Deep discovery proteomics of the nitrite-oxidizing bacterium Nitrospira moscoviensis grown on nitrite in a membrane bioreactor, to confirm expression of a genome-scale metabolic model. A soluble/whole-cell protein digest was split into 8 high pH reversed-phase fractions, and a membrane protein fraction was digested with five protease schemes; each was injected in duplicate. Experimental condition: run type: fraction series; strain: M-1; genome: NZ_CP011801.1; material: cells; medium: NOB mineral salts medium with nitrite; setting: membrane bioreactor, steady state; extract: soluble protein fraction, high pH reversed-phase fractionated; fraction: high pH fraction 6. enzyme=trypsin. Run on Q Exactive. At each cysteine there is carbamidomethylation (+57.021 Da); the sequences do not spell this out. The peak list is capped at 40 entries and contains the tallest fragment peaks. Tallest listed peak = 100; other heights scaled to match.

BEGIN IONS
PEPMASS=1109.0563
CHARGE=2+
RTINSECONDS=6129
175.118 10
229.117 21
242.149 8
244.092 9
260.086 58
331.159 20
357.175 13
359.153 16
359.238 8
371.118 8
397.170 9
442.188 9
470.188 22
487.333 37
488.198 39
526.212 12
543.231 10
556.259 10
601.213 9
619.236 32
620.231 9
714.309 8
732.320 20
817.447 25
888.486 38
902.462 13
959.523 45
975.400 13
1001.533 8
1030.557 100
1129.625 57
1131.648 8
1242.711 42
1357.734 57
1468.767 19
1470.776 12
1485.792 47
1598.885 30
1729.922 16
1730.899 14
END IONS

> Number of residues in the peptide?
The peptide has 21 residues.

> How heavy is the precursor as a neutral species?
2216.098 Da; that is (m/z − 1.00728) times 2.

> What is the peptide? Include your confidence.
{"SGDVEMLQDLVAAATNDALRK": 0.99}

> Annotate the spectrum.
- internal-VE, 229.117
- internal-LQ, 242.149
- internal-QD, 244.092
- b3, 260.086
- a4, 331.159
- internal-LQD, 357.175
- b4, 359.153
- b5-H2O, 470.188
- y4, 487.333
- b5, 488.198
- b6, 619.236
- b7-H2O, 714.309
- b7, 732.320
- y7, 817.447
- y8, 888.486
- y9, 959.523
- b9, 975.400
- y10, 1030.557
- y11, 1129.625
- y12, 1242.711
- y13, 1357.734
- y14-NH3, 1468.767
- y14, 1485.792
- y15, 1598.885
- y16, 1729.922

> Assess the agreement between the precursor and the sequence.
-5.7 ppm, based on a calculated m/z of 1109.0626.